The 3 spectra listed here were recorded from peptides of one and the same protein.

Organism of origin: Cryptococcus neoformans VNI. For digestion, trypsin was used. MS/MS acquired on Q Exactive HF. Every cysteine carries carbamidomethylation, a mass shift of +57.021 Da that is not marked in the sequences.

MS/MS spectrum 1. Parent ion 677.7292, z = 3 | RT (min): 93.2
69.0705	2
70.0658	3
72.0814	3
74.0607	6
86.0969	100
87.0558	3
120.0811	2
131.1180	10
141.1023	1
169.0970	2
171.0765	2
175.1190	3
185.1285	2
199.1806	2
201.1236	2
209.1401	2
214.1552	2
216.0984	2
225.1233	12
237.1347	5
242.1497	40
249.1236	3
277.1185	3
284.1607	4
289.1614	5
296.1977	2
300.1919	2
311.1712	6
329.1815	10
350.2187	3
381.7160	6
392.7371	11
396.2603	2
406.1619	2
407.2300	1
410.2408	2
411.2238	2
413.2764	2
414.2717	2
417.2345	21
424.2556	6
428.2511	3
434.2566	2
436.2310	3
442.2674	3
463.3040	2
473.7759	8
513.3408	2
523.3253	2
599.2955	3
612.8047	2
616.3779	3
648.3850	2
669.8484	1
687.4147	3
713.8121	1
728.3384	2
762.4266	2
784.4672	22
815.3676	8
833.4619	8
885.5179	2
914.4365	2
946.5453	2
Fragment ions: 175.1190 = y1 +R, 616.3779 = y6, 687.4147 = y7 +A, 784.4672 = y8 +P, 392.7371 = y8 2+, 885.5179 = y9 +T, 237.1347 = b2 +HV, 350.2187 = b3 +I, 463.3040 = b4 +L, 648.3850 = b6 +GQ, 762.4266 = b7 +N, 381.7160 = b7 2+, 833.4619 = b8 +A, 417.2345 = b8 2+, 946.5453 = b9 +I, 473.7759 = b9 2+, 434.2566 = y9-H2O 2+, 209.1401 = a2, 141.1023 = int(PA-CO), 169.0970 = int(PA), 185.1285 = int(AI), 201.1236 = int(LS), 216.0984 = int(AGS), 70.0658 = P immonium, 72.0814 = V immonium, 74.0607 = T immonium, 86.0969 = L/I immonium, 87.0558 = N immonium
Best hit: HVILGQNAILSTPAGSALIR [confident, 99%]
Apparently also in the isolation window: IQSLVSEYFGGR (2+, m/z 678.35): 242.1497 = b2, 289.1614 = y3, 329.1815 = b3, 436.2310 = y4, 442.2674 = b4, 599.2955 = y5, 728.3384 = y6, 815.3676 = y7, 914.4365 = y8

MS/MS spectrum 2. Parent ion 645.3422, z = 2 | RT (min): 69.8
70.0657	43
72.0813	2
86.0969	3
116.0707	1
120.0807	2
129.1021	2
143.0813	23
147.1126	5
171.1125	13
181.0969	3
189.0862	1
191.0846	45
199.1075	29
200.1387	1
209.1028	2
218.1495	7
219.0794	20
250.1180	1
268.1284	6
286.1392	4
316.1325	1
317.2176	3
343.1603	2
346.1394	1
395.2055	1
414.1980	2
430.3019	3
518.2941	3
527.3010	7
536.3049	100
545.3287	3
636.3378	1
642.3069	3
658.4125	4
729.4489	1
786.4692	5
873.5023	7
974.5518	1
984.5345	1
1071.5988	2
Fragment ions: 147.1126 = y1 +K, 218.1495 = y2 +A, 317.2176 = y3 +V, 430.3019 = y4 +I, 545.3287 = y5 +D, 658.4125 = y6 +I, 729.4489 = y7 +A, 786.4692 = y8 +G, 873.5023 = y9 +S, 974.5518 = y10 +T, 1071.5988 = y11 +P, 536.3049 = y11 2+, 219.0794 = b2 +SM, 316.1325 = b3 +P, 129.1021 = y1-H2O, 200.1387 = y2-H2O, 527.3010 = y11-H2O 2+, 191.0846 = a2, 636.3378 = prec-H2O 2+, 171.1125 = int(VA), 181.0969 = int(PT-H2O), 189.0862 = int(TS), 199.1075 = int(PT), 268.1284 = int(PTS-H2O), 286.1392 = int(PTS), 343.1603 = int(PTSG), 414.1980 = int(PTSGA), 70.0657 = P immonium, 72.0813 = V immonium, 86.0969 = L/I immonium
Best hit: SMPTSGAIDIVAK [confident, 99%]

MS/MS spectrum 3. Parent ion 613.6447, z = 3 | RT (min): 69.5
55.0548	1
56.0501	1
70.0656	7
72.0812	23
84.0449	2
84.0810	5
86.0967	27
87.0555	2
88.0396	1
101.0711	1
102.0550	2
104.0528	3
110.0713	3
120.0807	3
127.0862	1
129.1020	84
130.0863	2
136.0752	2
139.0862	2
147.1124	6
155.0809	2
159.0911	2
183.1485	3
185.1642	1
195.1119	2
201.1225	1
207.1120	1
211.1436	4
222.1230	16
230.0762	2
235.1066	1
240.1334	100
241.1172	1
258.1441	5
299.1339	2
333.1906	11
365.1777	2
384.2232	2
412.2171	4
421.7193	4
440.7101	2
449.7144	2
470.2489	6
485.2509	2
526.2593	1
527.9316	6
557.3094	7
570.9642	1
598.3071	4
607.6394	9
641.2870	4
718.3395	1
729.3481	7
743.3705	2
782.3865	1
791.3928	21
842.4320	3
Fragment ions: 147.1124 = y1 +K, 333.1906 = y2 +W, 470.2489 = y3 +H, 598.3071 = y4 +Q, 729.3481 = y5 +M, 365.1777 = y5 2+, 842.4320 = y6 +L, 421.7193 = y6 2+, 791.3928 = y14 2+, 527.9316 = y14 3+, 258.1441 = b2 +EK, 412.2171 = b4 +PG, 449.7144 = b9 2+, 129.1020 = y1-H2O, 130.0863 = y1-NH3, 782.3865 = y14-H2O 2+, 240.1334 = b2-H2O, 241.1172 = b2-NH3, 440.7101 = b9-H2O 2+, 102.0550 = a1, 384.2232 = a4, 607.6394 = prec-H2O 3+, 127.0862 = int(PG-CO), 155.0809 = int(PG), 230.0762 = int(ND), 299.1339 = int(PGSG), 526.2593 = int(PGSGIN), 70.0656 = P immonium, 72.0812 = V immonium, 84.0449 = E-H2O immonium, 84.0810 = K-NH3 immonium, 86.0967 = L/I immonium, 87.0555 = N immonium, 88.0396 = D immonium, 101.0711 = Q immonium, 104.0528 = M immonium, 110.0713 = H immonium, 159.0911 = W immonium
Best hit: EKPGSGINDVLMQHWK [confident, 99%]

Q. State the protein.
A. phosphoglucomutase (alpha-D-glucose-1,6-bisphosphate-dependent) (CNAG_06313, J9W313).

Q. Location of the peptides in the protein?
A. HVILGQNAILSTPAGSALIR (83-102), SMPTSGAIDIVAK (326-338), EKPGSGINDVLMQHWK (400-415).

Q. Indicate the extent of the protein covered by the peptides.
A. 49/561 residues (9%).